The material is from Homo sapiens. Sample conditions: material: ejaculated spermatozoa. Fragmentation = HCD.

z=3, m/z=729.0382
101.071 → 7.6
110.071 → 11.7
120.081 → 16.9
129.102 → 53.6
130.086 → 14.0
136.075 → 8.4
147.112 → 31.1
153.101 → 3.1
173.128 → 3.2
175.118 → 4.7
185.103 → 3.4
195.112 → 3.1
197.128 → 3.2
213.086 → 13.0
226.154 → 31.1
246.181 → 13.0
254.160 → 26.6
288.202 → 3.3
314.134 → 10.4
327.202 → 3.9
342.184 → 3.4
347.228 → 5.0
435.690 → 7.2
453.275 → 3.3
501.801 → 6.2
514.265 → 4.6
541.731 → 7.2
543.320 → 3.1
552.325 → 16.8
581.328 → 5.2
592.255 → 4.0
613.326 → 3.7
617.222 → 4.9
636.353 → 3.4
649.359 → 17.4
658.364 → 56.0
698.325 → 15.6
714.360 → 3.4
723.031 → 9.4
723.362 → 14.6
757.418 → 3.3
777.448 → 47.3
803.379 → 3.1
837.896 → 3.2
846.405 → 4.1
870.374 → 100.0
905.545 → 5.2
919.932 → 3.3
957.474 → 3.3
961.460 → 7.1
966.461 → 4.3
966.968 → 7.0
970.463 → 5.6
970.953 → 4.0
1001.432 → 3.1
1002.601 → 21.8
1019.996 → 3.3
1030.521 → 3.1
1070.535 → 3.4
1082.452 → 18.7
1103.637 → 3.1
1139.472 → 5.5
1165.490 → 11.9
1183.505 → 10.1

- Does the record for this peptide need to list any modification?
  Modifications to report: none.

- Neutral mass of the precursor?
  Computed: 2184.093 Da. Method: (m/z − 1.00728) × 3.

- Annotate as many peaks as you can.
  870.374 = b8, 658.364 = y12++, 129.102 = y1-H2O, 777.448 = y7, 226.154 = int. PK, 147.112 = y1, 254.160 = b2, 1002.601 = y9, 1082.452 = b10, 649.359 = y12-H2O++, 120.081 = F immonium, 552.325 = y10++, 698.325 = b6, 723.362 = precursor-NH3+++, 130.086 = y1-NH3, 213.086 = int. DP, 246.181 = y2, 1165.490 = b11-H2O, 314.134 = int. PDT, 1183.505 = b11, 723.031 = precursor-H2O+++, 435.690 = b8++, 541.731 = b10++, 961.460 = b18-H2O++, 501.801 = y9++, 970.463 = b18++, 905.545 = y8, 581.328 = y5, 347.228 = y3, 617.222 = int. PTMDGD, 846.405 = b16++, 592.255 = b11++, 327.202 = int. TPK, 453.275 = y8++, 1019.996 = b19++, 957.474 = y18-H2O++, 919.932 = b17++, 837.896 = b16-NH3++, 197.128 = int. PV, 1103.637 = y10, 543.320 = y10-H2O++

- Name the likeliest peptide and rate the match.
  PRPTMDGDPDTPKPVSFTVK (near certain)

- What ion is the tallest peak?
  m/z: 870.374 | Ion: b8 | Description: the first 8 residues (PRPTMDGD), charge 1+